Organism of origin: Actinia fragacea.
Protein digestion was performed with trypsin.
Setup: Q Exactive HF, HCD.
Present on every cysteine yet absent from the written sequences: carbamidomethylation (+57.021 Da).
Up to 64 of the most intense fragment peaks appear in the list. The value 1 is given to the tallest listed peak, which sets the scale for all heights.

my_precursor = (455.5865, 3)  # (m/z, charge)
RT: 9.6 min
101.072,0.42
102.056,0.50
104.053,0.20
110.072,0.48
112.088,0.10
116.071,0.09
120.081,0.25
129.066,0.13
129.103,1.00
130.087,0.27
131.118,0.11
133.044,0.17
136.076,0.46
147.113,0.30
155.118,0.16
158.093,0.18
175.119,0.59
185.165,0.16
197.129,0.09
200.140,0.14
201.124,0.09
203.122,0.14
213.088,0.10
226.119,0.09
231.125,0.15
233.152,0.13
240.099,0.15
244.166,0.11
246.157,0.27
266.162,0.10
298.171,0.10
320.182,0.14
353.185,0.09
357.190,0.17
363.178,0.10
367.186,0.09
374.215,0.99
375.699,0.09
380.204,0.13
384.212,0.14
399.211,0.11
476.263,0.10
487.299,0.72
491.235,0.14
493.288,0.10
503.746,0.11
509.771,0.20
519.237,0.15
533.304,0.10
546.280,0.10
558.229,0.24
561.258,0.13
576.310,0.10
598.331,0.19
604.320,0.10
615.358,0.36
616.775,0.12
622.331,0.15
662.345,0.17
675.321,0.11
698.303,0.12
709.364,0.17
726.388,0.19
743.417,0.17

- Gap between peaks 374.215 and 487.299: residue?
  Spacing 113.084 -> leucine or isoleucine (L/I), residue mass 113.084.

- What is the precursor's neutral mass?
  1363.738 Da, from (m/z − 1.00728) × 3.

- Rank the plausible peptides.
  KHNLEQQIQAR (almost certain)

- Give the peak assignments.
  [(175.119, "y1"), (246.157, "y2"), (374.215, "y3"), (487.299, "y4"), (615.358, "y5"), (743.417, "y6"), (266.162, "b2"), (380.204, "b3"), (493.288, "b4"), (622.331, "b5"), (375.699, "b6²⁺"), (158.093, "y1-NH3"), (357.190, "y3-NH3"), (598.331, "y5-NH3"), (726.388, "y6-NH3"), (363.178, "b3-NH3"), (476.263, "b4-NH3"), (604.320, "b5-H2O"), (367.186, "b6-NH3²⁺"), (101.072, "immonium Q"), (102.056, "immonium E"), (110.072, "immonium H"), (112.088, "immonium R-NH3")]

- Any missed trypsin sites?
  1, namely after K1.